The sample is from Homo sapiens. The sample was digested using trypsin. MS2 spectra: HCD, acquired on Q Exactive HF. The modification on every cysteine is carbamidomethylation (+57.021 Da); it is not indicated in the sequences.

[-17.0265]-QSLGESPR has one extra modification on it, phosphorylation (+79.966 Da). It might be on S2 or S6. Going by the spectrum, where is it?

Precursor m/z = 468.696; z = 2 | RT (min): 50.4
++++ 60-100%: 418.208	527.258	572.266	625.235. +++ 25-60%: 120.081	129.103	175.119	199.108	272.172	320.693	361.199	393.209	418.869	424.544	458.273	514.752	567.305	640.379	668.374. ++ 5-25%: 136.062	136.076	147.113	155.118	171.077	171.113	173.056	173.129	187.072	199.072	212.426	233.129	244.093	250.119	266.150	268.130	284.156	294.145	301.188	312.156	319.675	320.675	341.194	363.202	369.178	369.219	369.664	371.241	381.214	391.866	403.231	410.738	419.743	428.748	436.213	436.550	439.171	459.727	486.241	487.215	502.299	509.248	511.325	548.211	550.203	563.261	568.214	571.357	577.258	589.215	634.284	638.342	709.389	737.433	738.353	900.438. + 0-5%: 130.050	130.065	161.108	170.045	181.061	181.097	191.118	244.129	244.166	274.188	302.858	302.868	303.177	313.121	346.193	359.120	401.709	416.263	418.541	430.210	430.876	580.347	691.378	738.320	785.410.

site: S6 | peptide: [-17.0265]-QSLGES[+79.9663]PR. b3 at 312.156, y3 at 439.171 and y5 at 625.235 will fit S6 but will not fit S2.

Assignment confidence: 0.99
Fragment annotation: 175.119: y1; 272.172: y2; 439.171: y3; 568.214: y4; 625.235: y5; 313.121: y5²⁺; 738.320: y6; 369.664: y6²⁺; 199.072: b2; 312.156: b3; 369.178: b4; 341.194: y3-H3PO4; 550.203: y4-H2O; 527.258: y5-H3PO4; 320.675: y6-H3PO4²⁺; 181.061: b2-H2O; 294.145: b3-H2O; 171.077: a2